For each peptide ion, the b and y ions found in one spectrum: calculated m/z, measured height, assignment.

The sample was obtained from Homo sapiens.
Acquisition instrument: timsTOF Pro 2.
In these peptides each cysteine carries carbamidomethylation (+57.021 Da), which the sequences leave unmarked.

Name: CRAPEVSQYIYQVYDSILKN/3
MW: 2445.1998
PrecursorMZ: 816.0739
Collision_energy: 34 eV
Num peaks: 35
261.156 59 y2+
374.240 47 y3+
388.176 17 b3+
400.690 54 b7++
464.719 85 b8++
487.324 63 y4+
540.290 62 y9++
546.251 100 b9++
574.356 76 y5+
602.793 76 b10++
614.271 55 b5+
621.822 77 y10++
684.324 59 b11++
689.383 51 y6+
713.340 75 b6+
748.354 91 b12++
797.888 74 b13++
800.372 60 b7+
852.446 86 y7+
879.419 75 b14++
928.431 44 b8+
936.933 64 b15++
951.515 38 y8+
980.449 46 b16++
1036.991 48 b17++
1079.573 93 y9+
1091.494 65 b9+
1093.533 49 b18++
1157.580 97 b19++
1204.578 14 b10+
1242.636 49 y10+
1355.721 39 y11+
1367.641 48 b11+
1495.700 13 b12+
1518.784 26 y12+

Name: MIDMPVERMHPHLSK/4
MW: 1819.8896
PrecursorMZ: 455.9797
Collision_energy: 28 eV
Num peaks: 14
245.132 46 b2+
347.229 49 y3+
360.159 38 b3+
567.795 81 y9++
581.341 100 y5+
617.330 45 y10++
665.856 60 y11++
687.320 13 b6+
731.376 45 y12++
788.890 63 y13++
849.440 40 y7+
972.464 40 b8+
1134.584 47 y9+
1233.652 9 y10+

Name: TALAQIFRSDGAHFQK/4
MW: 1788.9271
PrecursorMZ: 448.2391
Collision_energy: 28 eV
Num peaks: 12
422.240 52 y3+
559.299 56 y4+
596.797 64 y10++
616.325 65 b12++
630.336 43 y5+
653.339 100 y11++
687.357 56 y6+
717.368 30 y12++
752.886 50 y13++
758.389 54 b14++
889.416 69 y8+
1103.584 14 b10+

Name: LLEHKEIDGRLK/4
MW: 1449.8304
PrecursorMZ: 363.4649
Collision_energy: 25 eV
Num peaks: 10
237.163 82 y4++
351.219 68 y6++
473.319 26 y4+
479.788 44 y8++
548.317 82 y9++
588.346 100 y5+
612.838 62 y10++
701.430 49 y6+
830.473 54 y7+
958.568 23 y8+

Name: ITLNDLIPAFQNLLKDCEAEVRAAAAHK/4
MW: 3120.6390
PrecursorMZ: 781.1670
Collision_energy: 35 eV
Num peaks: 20
284.172 20 y2+
442.266 31 b4+
512.288 13 y10++
557.293 100 b5+
656.825 43 y12++
670.377 62 b6+
724.421 49 y7+
778.386 38 y14++
783.461 39 b7+
823.490 21 y8+
834.928 28 y15++
948.491 48 y17++
952.532 41 y9+
985.524 74 b17++
1012.521 67 y18++
1086.055 25 y19++
1170.100 57 y21++
1277.670 54 b22++
1313.189 36 b23++
1453.805 13 b13+

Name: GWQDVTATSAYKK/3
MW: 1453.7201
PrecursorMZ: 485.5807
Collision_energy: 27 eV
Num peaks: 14
244.108 76 b2+
275.208 44 y2+
435.240 85 y8++
438.271 87 y3+
484.774 65 y9++
509.308 31 y4+
542.288 100 y10++
596.340 49 y5+
606.317 51 y11++
697.388 62 y6+
758.347 58 b7+
768.425 30 y7+
869.473 47 y8+
968.541 42 y9+

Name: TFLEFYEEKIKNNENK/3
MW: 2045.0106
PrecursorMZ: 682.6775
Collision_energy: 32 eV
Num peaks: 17
362.207 98 b3+
390.198 84 y3+
491.250 64 b4+
618.284 57 y5+
623.325 73 y10++
704.857 80 y11++
746.379 75 y6+
771.896 91 b12++
778.391 84 y12++
842.912 100 y13++
859.463 47 y7+
893.438 96 b14++
899.455 69 y14++
972.989 92 y15++
987.558 50 y8+
1059.467 54 b8+
1116.601 46 y9+